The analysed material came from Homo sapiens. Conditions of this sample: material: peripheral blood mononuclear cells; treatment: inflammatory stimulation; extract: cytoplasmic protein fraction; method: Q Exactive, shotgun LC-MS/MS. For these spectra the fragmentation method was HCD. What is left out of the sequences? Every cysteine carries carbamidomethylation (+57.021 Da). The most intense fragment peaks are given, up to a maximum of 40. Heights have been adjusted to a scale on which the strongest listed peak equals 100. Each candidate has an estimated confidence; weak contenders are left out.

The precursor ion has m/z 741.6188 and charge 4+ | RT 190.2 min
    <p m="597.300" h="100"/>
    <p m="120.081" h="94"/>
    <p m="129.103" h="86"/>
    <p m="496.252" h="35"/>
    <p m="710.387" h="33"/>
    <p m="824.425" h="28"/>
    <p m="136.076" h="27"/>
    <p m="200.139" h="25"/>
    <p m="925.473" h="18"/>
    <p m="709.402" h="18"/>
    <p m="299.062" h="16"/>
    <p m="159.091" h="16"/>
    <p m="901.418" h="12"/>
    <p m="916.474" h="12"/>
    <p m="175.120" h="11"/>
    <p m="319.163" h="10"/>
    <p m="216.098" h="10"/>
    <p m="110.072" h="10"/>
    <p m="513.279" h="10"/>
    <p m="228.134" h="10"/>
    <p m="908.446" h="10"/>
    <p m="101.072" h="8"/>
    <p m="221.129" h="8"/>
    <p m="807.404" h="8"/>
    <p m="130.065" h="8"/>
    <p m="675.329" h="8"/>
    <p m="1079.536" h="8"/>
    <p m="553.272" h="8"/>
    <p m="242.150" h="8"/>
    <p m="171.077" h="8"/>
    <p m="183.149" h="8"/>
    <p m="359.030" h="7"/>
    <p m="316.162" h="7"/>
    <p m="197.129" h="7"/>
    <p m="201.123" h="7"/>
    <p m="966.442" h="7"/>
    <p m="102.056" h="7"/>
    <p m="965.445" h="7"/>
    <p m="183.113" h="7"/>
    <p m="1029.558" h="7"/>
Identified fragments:
- 496.252: y4
- 597.300: y5
- 710.387: y6
- 824.425: y7
- 925.473: y8
- 200.139: b2
- 901.418: b8
- 102.056: y1-H2O
- 316.162: y3-NH3
- 807.404: y7-NH3
- 908.446: y8-NH3
- 183.113: b2-NH3
- 216.098: int. TN
- 228.134: int. NI
- 120.081: immonium F
- 136.076: immonium Y
- 159.091: immonium W
Peptide call: AKWDTANNPLYKEATSTFTNITYRGT
How sure: fairly high, 90%
Modified residues: none | Formula: C132H199N35O43 | Theoretical neutral mass: 2962.4461 Da | Precursor mass error: -0.0 ppm | Share of listed intensity explained: 61% | Protein's organism: Homo sapiens | Measured neutral mass: 2962.446 Da | Residues whose order the peaks leave open: A1-K2, W3-N8, P9-F18, Y23-T26